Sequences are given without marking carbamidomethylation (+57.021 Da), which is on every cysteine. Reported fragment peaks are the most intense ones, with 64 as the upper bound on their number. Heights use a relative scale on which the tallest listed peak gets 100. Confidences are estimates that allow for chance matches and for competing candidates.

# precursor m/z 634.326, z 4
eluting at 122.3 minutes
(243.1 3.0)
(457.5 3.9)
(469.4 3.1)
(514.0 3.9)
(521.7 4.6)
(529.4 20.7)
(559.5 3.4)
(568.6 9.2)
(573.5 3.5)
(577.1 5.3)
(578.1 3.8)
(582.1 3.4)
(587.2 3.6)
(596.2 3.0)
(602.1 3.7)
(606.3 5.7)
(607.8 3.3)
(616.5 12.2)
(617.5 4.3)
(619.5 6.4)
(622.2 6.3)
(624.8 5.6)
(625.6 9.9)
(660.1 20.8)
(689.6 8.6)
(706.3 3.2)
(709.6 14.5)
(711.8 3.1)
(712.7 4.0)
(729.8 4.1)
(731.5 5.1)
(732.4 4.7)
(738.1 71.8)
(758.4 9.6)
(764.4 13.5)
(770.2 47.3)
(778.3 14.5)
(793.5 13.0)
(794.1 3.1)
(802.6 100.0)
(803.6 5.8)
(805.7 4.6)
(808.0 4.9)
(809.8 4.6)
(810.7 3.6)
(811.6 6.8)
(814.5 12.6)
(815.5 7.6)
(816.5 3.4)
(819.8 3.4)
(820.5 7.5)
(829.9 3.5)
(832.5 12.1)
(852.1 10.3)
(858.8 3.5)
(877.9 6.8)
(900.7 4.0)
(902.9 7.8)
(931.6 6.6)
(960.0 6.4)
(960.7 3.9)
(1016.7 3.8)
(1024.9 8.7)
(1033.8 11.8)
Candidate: LLNQFDTVEGVYEHLDEISGKK [99%]
Mods: none
Theoretical neutral mass: 2533.2700 Da
Organism: Staphylococcus aureus
Precursor neutral mass: 2533.275 Da
Peaks accounted for:
(243.1 3.0) [n/a]
(457.5 3.9) [n/a]
(469.4 3.1) [b_4]
(514.0 3.9) [n/a]
(521.7 4.6) [n/a]
(529.4 20.7) [n/a]
(559.5 3.4) [n/a]
(568.6 9.2) [y_15(3+)]
(573.5 3.5) [n/a]
(577.1 5.3) [n/a]
(578.1 3.8) [n/a]
(582.1 3.4) [n/a]
(587.2 3.6) [n/a]
(596.2 3.0) [n/a]
(602.1 3.7) [n/a]
(606.3 5.7) [n/a]
(607.8 3.3) [n/a]
(616.5 12.2) [b_5]
(617.5 4.3) [b_5 M+1]
(619.5 6.4) [n/a]
(622.2 6.3) [n/a]
(624.8 5.6) [n/a]
(625.6 9.9) [n/a]
(660.1 20.8) [y_11(2+)]
(689.6 8.6) [y_18(3+)]
(706.3 3.2) [n/a]
(709.6 14.5) [y_12(2+)]
(711.8 3.1) [n/a]
(712.7 4.0) [n/a]
(729.8 4.1) [n/a]
(731.5 5.1) [b_6]
(732.4 4.7) [n/a]
(738.1 71.8) [y_13(2+)]
(758.4 9.6) [y_7-H2O]
(764.4 13.5) [n/a]
(770.2 47.3) [y_20(3+)]
(778.3 14.5) [n/a]
(793.5 13.0) [y_14-H2O(2+)]
(794.1 3.1) [n/a]
(802.6 100.0) [y_14(2+)]
(803.6 5.8) [n/a]
(805.7 4.6) [n/a]
(808.0 4.9) [n/a]
(809.8 4.6) [n/a]
(810.7 3.6) [n/a]
(811.6 6.8) [n/a]
(814.5 12.6) [b_7-H2O or b_14-H2O(2+)]
(815.5 7.6) [n/a]
(816.5 3.4) [n/a]
(819.8 3.4) [n/a]
(820.5 7.5) [n/a]
(829.9 3.5) [n/a]
(832.5 12.1) [b_7]
(852.1 10.3) [y_15(2+)]
(858.8 3.5) [n/a]
(877.9 6.8) [n/a]
(900.7 4.0) [n/a]
(902.9 7.8) [n/a]
(931.6 6.6) [b_8]
(960.0 6.4) [y_17(2+)]
(960.7 3.9) [n/a]
(1016.7 3.8) [n/a]
(1024.9 8.7) [n/a]
(1033.8 11.8) [y_18(2+)]

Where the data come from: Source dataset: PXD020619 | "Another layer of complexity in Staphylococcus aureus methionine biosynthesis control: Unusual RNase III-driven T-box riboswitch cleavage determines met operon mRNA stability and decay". Sample: Staphylococcus aureus subsp. aureus str. Newman. Enzyme used for proteolysis: trypsin. Fragmentation was carried out by CID. Fragment m/z values are accurate only to about 0.5.